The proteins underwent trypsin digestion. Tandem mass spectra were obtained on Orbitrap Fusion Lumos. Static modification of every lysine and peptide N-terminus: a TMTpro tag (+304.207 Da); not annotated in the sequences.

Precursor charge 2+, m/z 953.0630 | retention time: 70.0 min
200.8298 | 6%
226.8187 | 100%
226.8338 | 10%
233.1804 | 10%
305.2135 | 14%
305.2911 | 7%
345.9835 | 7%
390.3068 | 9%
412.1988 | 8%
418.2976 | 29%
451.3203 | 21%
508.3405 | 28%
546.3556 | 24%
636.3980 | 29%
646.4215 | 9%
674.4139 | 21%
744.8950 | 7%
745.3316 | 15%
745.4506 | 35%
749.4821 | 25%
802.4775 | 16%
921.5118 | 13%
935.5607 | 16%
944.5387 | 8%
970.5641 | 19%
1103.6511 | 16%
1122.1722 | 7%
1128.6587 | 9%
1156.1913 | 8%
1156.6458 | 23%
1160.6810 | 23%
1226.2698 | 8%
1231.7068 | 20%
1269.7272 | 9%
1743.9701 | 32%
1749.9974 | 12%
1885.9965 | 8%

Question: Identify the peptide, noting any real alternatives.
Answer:
* LQQAGPAWIQGK 99%

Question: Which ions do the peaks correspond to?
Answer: whole tag (305.2135), a1+ (390.3068), int. GPAW (412.1988), b1+ (418.2976), y1+ (451.3203), y2+ (508.3405), b2+ (546.3556), y3+ (636.3980), a3+ (646.4215), b3+ (674.4139), b4+ (745.4506), y4+ (749.4821), b5+ (802.4775), y5+ (935.5607), b7+ (970.5641), y7+ (1103.6511), b8+ (1156.6458), y8+ (1160.6810), y9+ (1231.7068), b9+ (1269.7272)

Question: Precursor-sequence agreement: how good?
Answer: The error is -0.8 ppm, given a calculated m/z of 953.0637.

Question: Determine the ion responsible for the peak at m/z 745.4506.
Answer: m/z 745.4506 is labelled b4+, which refers to the first 4 residues (LQQA), charge 1+.